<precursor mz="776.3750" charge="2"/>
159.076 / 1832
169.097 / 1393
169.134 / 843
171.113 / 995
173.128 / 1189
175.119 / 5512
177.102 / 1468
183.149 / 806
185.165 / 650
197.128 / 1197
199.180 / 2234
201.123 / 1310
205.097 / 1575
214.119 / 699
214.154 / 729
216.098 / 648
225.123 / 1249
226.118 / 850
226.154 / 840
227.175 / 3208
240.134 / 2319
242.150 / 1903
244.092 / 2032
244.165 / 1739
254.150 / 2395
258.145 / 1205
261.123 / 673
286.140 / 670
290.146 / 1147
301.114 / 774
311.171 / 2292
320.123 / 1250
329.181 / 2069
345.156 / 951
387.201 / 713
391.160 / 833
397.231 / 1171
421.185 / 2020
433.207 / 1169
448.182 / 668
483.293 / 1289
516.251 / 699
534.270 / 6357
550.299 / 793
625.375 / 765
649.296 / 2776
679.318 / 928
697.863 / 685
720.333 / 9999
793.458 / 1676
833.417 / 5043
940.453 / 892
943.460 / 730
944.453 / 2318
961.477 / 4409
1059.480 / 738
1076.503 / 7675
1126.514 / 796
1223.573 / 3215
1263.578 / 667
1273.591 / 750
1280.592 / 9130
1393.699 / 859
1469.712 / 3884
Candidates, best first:
  ASIGFDQIADLMDR (99%)
PTMs: none; Explained intensity: 73%; Bonds covered: 12 of 13; Organism: Ruegeria pomeroyi; Observed mass: 1550.735 Da
Annotated peaks:
- y6, 720.333
- y11, 1280.592
- y9, 1076.503
- y4, 534.270
- y1, 175.119
- y7, 833.417
- y8, 961.477
- y10, 1223.573
- y5, 649.296
- b3-H2O, 254.150
- internal SIG-H2O, 240.134
- y8-NH3, 944.453
- b4-H2O, 311.171
- b4, 329.181
- internal DQ, 244.092
- y3, 421.185
- internal QI, 242.150
- b2, 159.076
- a3, 244.165
- internal GF, 205.097
- internal GF-CO, 177.102
- internal SI, 201.123
- internal GFD, 320.123
- internal SIG, 258.145
- internal SI-CO, 173.128
- internal IGFD, 433.207
- y2, 290.146
- internal IG, 171.113
- internal FDQ, 391.160
- y9-NH3, 1059.480
- y8-H2O, 943.460
- internal QI-CO, 214.154
- internal GFDQ, 448.182
- internal DQ-CO, 216.098

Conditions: The study covers Alteromonas macleodii and Ruegeria pomeroyi DSS-3. Sample conditions: strain: DSS-3; material: cells; medium: acetate. Proteolysis: trypsin. Data were collected on Orbitrap Fusion.